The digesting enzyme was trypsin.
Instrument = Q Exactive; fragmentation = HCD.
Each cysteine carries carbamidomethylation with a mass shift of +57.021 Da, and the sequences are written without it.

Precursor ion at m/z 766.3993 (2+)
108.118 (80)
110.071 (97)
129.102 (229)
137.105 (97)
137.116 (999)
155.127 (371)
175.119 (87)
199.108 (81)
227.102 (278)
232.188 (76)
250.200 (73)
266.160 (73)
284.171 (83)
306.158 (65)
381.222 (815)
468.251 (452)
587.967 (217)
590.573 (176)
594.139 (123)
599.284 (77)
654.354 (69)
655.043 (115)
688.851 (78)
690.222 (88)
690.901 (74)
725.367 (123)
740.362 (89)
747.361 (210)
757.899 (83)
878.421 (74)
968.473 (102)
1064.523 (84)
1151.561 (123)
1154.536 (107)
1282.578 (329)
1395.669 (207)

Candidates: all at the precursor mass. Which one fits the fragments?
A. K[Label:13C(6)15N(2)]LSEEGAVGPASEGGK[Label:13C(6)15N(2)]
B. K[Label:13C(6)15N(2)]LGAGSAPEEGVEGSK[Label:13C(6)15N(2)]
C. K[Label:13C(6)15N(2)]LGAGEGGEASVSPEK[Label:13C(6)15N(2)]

The answer is C.

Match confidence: secure
Ions assigned:
155.127 y1
284.171 y2
381.222 y3
468.251 y4
654.354 y6
968.473 y10
1154.536 y12
1282.578 y14
1395.669 y15
250.200 b2
1151.561 b13
137.116 y1-H2O
266.160 y2-H2O
232.188 b2-H2O
757.899 precursor-NH3++
199.108 int(PE-CO)
227.102 int(PE)